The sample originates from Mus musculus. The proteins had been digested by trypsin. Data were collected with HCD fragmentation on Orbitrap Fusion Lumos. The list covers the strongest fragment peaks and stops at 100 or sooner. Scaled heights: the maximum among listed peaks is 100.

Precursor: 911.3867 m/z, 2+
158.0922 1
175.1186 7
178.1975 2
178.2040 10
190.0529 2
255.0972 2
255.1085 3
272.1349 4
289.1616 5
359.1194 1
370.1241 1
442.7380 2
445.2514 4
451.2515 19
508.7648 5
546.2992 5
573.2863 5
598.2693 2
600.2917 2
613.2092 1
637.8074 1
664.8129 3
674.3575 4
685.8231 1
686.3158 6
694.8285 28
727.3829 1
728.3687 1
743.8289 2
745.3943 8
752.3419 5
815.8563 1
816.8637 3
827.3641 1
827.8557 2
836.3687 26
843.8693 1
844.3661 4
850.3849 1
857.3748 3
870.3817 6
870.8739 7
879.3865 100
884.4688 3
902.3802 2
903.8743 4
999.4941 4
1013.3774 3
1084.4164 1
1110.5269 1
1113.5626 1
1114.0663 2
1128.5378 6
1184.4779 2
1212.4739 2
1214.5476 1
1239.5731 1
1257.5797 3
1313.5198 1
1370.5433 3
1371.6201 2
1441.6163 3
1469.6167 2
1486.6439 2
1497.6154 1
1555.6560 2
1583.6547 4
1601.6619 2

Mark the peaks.
158.0922 -> y1-NH3 | 175.1186 -> y1 | 190.0529 -> b1 | 255.0972 -> b2-CH4SO | 272.1349 -> y2-NH3 | 289.1616 -> y2 | 359.1194 -> int EDN | 370.1241 -> b3-CH4SO | 442.7380 -> y8-NH3(2+) | 445.2514 -> y4 | 451.2515 -> y8(2+) | 508.7648 -> y9(2+) | 546.2992 -> y5 | 573.2863 -> y10(2+) | 613.2092 -> b5-CH4SO | 637.8074 -> y11(2+) | 674.3575 -> y6 | 685.8231 -> y12-H2O(2+) | 686.3158 -> y12-NH3(2+) | 694.8285 -> y12(2+) | 727.3829 -> y7-H2O | 728.3687 -> y7-NH3 | 743.8289 -> y13-NH3(2+) | 745.3943 -> y7 | 752.3419 -> y13(2+) | 816.8637 -> y14(2+) | 879.3865 -> precursor-CH4SO(2+) | 884.4688 -> y8-NH3 | 902.3802 -> precursor-H2O(2+) | 999.4941 -> y9-NH3 | 1013.3774 -> b8-CH4SO | 1084.4164 -> b9-CH4SO | 1128.5378 -> y10-NH3 | 1212.4739 -> b10-CH4SO | 1257.5797 -> y11-NH3 | 1313.5198 -> b11-CH4SO | 1370.5433 -> b12-CH4SO | 1371.6201 -> y12-NH3 | 1469.6167 -> b13-CH4SO | 1486.6439 -> y13-NH3 | 1583.6547 -> b14-CH4SO

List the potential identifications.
{"(+42.01)-M(+15.99)EDNEEDRAQTGVNR": 0.99}

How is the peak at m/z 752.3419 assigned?
m/z: 752.3419 | Ion: y13(2+) | Description: the last 13 residues (DNEEDRAQTGVNR), charge 2+